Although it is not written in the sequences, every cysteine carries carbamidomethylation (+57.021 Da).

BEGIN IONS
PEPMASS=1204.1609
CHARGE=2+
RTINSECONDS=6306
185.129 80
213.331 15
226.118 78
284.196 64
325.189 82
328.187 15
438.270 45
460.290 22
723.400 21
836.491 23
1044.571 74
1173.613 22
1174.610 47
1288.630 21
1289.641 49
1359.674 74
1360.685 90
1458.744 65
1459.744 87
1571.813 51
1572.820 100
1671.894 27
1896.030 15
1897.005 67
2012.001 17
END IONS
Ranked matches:
1) ALVLDPQVIVADEPTSALDVSVR (confidence 0.90)
Calculated monoisotopic mass: 2406.3006 Da; Error: +2.8 ppm; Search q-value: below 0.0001; Precursor neutral mass: 2406.307 Da; Order not fixed by the main ion series: A1-L2, L4-D5, P6-V8, P14-D19, V20-R23
Peak labels: y4 460.29; y10 1044.57; y11 1173.61; y12 1288.63; y13 1359.67; y14 1458.74; y15 1571.81; y18 1896.03; b2 185.13; b3 284.20; b8 836.49; PQ internal 226.12; PQV internal 325.19; VLD internal 328.19; PQVI internal 438.27; y13 isotope 1360.69; y14 isotope 1459.74

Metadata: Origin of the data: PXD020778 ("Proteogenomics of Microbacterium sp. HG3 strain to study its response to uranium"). Organism of origin: Microbacterium sp. Experimental condition: strain: HG3. Proteolytic enzyme: trypsin. The peptides were measured on Q Exactive HF.